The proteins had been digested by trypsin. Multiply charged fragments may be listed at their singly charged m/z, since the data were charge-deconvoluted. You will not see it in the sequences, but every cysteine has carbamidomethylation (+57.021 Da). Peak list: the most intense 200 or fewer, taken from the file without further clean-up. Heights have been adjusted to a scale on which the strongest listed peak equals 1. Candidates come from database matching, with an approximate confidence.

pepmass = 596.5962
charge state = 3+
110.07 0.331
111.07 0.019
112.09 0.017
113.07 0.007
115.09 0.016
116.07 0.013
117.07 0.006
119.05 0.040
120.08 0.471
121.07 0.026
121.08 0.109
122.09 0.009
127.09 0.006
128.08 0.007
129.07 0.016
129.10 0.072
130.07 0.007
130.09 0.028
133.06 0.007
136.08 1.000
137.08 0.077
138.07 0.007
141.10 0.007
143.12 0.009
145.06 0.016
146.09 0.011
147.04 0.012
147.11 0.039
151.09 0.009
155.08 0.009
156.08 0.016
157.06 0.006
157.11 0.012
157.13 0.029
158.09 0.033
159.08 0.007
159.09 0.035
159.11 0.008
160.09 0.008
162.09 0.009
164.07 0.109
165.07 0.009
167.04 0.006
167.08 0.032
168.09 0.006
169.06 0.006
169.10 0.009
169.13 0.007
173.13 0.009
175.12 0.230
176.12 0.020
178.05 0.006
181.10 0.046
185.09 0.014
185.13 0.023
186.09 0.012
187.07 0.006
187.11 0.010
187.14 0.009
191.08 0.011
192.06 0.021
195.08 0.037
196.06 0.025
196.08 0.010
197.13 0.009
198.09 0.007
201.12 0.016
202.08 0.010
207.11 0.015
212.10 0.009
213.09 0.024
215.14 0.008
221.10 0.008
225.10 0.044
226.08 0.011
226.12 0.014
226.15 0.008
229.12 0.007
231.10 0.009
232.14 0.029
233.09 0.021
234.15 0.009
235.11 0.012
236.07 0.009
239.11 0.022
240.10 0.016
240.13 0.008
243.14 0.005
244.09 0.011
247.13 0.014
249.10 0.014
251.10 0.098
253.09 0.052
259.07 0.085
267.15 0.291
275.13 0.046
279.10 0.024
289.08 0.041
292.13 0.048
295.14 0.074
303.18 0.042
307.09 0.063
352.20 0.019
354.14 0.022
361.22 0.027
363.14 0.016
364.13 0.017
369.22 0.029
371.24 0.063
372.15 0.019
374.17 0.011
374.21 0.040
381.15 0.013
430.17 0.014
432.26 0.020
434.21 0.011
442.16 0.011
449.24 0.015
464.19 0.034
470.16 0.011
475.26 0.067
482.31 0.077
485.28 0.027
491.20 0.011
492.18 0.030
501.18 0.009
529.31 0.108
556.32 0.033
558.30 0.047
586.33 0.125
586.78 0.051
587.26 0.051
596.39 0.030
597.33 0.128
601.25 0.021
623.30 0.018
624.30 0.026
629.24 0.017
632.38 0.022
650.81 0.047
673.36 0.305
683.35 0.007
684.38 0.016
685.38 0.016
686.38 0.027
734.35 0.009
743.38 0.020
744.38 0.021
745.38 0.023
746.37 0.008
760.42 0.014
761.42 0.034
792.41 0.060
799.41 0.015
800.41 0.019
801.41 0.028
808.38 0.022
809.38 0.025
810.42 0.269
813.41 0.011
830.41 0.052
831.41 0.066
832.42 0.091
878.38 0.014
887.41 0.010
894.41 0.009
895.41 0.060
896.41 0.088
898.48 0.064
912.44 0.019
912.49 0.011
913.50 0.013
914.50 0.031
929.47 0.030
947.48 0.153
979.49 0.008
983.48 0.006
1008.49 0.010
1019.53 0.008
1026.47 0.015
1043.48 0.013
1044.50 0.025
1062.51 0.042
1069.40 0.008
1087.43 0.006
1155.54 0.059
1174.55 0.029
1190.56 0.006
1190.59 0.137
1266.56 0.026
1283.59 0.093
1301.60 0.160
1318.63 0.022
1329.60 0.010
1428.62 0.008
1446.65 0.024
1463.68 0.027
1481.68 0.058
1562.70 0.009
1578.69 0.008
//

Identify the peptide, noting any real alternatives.
(fo)-YDYQQDHHSGPASVR
ID confidence: 85%
Not ruled out: something unlisted - 15%

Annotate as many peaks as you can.
| m/z | ion |
|---|---|
| 110.07 | Imm-H |
| 111.07 | Imm-H iso1 |
| 112.09 | Imm-R-NH3 |
| 117.07 | int SG-CO |
| 127.09 | int GP-CO |
| 136.08 | Imm-Y |
| 137.08 | Imm-Y iso1 |
| 141.10 | int PA-CO |
| 145.06 | int SG |
| 155.08 | int GP |
| 157.11 | y1-H2O |
| 158.09 | y1-NH3 |
| 159.08 | int AS |
| 159.11 | int SV-CO |
| 164.07 | a1 |
| 165.07 | a1 iso1 |
| 169.10 | int PA |
| 175.12 | y1 |
| 176.12 | y1 iso1 |
| 187.11 | int SV |
| 192.06 | b1 |
| 225.10 | int HS |
| 226.12 | int GPA |
| 244.09 | int QD |
| 247.13 | int HH-CO |
| 253.09 | int DH |
| 275.13 | int HH |
| 279.10 | a2 |
| 289.08 | b2-H2O |
| 292.13 | int YQ |
| 307.09 | b2 |
| 361.22 | y3 |
| 372.15 | int QQD |
| 381.15 | int QDH |
| 432.26 | y4 |
| 442.16 | a3 |
| 470.16 | b3 |
| 529.31 | y5 |
| 586.33 | y6 |
| 586.78 | y11-H2O++ |
| 650.81 | y12-H2O++ |
| 673.36 | y7 |
| 792.41 | y8-H2O |
| 810.42 | y8 |
| 929.47 | y9-H2O |
| 947.48 | y9 |
| 1044.50 | y10-H2O |
| 1062.51 | y10 |
| 1190.56 | y11 |
| 1301.60 | y12-NH3 |
| 1318.63 | y12 |
| 1463.68 | y13-H2O |
| 1481.68 | y13 |

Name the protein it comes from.
Dolichyl-diphosphooligosaccharide--protein glycosyltransferase subunit 1 (LOC118271897, A0A9R0D869, Spodoptera frugiperda), residues 285 to 299; the same sequence is also encoded elsewhere (other genes: 2).

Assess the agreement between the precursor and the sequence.
Since the calculated m/z is 596.5959, the error works out to +0.5 ppm.